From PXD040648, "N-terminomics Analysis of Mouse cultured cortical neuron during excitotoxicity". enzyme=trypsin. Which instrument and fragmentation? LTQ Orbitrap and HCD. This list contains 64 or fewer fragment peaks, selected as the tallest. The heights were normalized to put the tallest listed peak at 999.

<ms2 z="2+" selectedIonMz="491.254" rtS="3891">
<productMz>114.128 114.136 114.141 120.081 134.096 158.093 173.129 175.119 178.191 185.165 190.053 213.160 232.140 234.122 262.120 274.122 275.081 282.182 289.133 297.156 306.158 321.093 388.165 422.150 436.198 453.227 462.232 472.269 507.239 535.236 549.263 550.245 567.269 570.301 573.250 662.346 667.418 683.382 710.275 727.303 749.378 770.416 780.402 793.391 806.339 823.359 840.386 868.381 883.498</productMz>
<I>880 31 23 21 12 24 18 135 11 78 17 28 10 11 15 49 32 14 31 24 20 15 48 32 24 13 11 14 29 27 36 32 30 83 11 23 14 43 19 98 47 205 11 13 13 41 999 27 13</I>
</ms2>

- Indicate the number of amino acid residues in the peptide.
  Residues: 7.

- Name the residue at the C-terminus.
  R, arginine.

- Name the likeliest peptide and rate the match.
  1) (+28.03)-LLC(+57.02)NFMR, highly likely

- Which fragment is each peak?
  * 175.12 = y1
* 306.16 = y2
* 453.23 = y3
* 567.27 = y4
* 727.30 = y5
* 840.39 = y6
* 158.09 = y1-NH3
* 289.13 = y2-NH3
* 436.20 = y3-NH3
* 549.26 = y4-H2O
* 550.25 = y4-NH3
* 710.28 = y5-NH3
* 823.36 = y6-NH3
* 114.13 = a1
* 234.12 = internal-NF-CO
* 262.12 = internal-NF
* 274.12 = internal-LC(+57.02)
* 275.08 = internal-C(+57.02)N
* 388.17 = internal-LC(+57.02)N
* 422.15 = internal-C(+57.02)NF
* 535.24 = internal-LC(+57.02)NF
* 120.08 = Imm-F

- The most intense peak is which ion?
  The signal at m/z 840.386 is annotated y6: the last 6 residues (LCNFMR), charge 1+.